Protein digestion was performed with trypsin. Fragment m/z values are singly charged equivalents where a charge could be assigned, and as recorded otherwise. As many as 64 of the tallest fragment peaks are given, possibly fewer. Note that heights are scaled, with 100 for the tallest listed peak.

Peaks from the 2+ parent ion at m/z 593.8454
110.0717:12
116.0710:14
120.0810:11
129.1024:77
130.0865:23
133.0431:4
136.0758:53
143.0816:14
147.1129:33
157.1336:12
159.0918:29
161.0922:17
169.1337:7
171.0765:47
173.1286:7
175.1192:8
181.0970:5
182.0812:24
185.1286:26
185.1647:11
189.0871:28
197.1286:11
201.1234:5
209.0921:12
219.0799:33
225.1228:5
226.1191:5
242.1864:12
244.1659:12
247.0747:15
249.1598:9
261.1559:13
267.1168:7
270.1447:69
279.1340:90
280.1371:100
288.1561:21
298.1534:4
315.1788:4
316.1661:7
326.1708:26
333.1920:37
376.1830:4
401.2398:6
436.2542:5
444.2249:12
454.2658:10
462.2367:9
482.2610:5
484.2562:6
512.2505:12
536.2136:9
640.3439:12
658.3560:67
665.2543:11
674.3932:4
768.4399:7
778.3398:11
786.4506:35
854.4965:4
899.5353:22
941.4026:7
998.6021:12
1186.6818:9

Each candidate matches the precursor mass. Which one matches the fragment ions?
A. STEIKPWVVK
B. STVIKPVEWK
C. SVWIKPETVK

Choice B, STVIKPVEWK. Totals of matched b and y ions: 3 for A, 11 for B and 1 for C.

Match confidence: very strong, 99%
Interpreted peaks: 147.11 = y1; 333.19 = y2; 462.24 = y3; 658.36 = y5; 786.45 = y6; 899.54 = y7; 998.60 = y8; 189.09 = b2; 288.16 = b3; 401.24 = b4; 854.50 = b8; 129.10 = y1-H2O; 130.09 = y1-NH3; 315.18 = y2-H2O; 316.17 = y2-NH3; 444.22 = y3-H2O; 640.34 = y5-H2O; 768.44 = y6-H2O; 171.08 = b2-H2O; 270.14 = b3-H2O; 161.09 = a2; 1186.68 = prec; 169.13 = int PV-CO; 173.13 = int TV-CO; 197.13 = int PV; 201.12 = int TV; 242.19 = int IK; 326.17 = int PVE; 454.27 = int KPVE; 512.25 = int PVEW; 159.09 = imm. W